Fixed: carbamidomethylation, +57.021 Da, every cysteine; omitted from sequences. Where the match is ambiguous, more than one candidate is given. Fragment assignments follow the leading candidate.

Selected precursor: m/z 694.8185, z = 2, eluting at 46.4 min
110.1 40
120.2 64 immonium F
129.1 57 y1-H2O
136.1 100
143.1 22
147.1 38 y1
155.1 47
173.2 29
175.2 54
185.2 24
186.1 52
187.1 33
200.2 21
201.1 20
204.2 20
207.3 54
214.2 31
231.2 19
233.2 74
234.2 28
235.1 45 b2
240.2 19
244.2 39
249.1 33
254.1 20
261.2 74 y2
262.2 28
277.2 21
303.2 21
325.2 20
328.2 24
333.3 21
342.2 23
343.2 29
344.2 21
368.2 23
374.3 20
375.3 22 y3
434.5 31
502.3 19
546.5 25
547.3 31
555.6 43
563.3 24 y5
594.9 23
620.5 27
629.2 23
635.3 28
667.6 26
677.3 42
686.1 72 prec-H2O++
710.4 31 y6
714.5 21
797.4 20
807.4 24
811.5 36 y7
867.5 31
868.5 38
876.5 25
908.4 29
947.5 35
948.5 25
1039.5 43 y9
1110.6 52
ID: YADDLTFSTNNK, 0.99
PTMs: none | Formula: C60H89N15O23 | Theoretical neutral mass: 1387.6256 Da | Precursor error: -2.3 ppm | Neutral mass: 1387.622 Da | Stretches of unproven order: Y1-A2, D4-L5, S8-T9

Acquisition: Recorded for this sample: organism: Salmonella enterica serovar Typhimurium; material: cells; medium: M9CA medium with glucose. enzyme=trypsin. Spectrometer: Orbitrap Fusion Lumos. Expect fragment mass errors of up to 0.5 m/z.